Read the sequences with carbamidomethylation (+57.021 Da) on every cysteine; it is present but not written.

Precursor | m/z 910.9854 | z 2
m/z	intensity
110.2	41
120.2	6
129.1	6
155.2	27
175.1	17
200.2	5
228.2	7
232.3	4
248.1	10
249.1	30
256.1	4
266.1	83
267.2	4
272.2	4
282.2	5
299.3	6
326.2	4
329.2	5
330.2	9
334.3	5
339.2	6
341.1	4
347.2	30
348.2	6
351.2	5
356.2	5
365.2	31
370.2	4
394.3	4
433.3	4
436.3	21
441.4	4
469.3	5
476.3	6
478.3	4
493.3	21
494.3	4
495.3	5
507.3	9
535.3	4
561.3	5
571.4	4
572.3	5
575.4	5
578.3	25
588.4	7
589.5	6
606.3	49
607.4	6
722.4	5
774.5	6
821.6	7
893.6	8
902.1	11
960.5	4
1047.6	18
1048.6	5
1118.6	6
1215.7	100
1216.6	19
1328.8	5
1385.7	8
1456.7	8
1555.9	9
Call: HQVAGLPAPEVFVTAER
P(correct): 0.99
PTMs: none; Formula: C82H129N23O24; Precursor error: -1.0 ppm; Matched intensity: 69%; Observed mass: 1819.956 Da; Residues whose order the peaks leave open: H1-Q2, P9-E10, V13-E16
Assigned peaks: 120.2: F immonium; 175.1: y1; 248.1: b2-H2O; 249.1: b2-NH3; 266.1: b2; 347.2: b3-H2O; 365.2: b3; 436.3: b4; 493.3: b5; 494.3: b5 isotope; 575.4: y5; 578.3: a6; 588.4: b6-H2O; 606.3: b6; 607.4: b6 isotope; 722.4: y6; 774.5: b8; 821.6: y7; 902.1: parent-H2O 2+; 1047.6: y9; 1048.6: y9 isotope; 1118.6: y10; 1215.7: y11; 1216.6: y11 isotope; 1385.7: y13; 1456.7: y14; 1555.9: y15

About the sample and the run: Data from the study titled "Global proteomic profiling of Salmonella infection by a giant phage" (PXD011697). The biological source of the sample is Salmonella phage SPN3US. The sample: material: cells; medium: M9CA medium with glucose. The proteins were cleaved with trypsin. Spectrometer: Orbitrap Fusion Lumos. Expect fragment mass errors of up to 0.5 m/z.